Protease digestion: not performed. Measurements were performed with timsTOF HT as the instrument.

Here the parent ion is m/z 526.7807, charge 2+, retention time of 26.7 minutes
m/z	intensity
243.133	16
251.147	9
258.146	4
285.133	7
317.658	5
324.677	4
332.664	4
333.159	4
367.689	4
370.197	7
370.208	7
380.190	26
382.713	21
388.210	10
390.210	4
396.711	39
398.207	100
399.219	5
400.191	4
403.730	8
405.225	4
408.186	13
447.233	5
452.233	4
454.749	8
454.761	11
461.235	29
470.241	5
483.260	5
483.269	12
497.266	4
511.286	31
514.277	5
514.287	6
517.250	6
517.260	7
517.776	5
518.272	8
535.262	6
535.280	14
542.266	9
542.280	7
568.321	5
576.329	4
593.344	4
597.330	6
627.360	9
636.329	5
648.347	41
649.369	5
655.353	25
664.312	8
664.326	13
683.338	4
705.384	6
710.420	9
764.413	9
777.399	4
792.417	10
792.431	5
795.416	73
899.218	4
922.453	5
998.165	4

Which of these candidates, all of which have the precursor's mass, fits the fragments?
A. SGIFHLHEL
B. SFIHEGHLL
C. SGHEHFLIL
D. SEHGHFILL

Answer: A, SGIFHLHEL.

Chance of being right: 99%
Ion assignments:
- y2-H2O+, 243.133
- b3+, 258.146
- internal FH, 285.133
- y5++, 324.677
- y3-H2O+, 380.190
- internal HLH, 388.210
- b7++, 396.711
- y3+, 398.207
- b8-H2O++, 452.233
- y7++, 454.749
- b8++, 461.235
- y8++, 483.260
- y4+, 511.286
- a5+, 514.277
- internal HLHE, 517.250
- prec-H2O++, 517.776
- prec-NH3++, 518.272
- internal FHLH, 535.280
- b5+, 542.266
- a6+, 627.360
- y5+, 648.347
- b6+, 655.353
- y6-H2O+, 777.399
- b7+, 792.417
- y6+, 795.416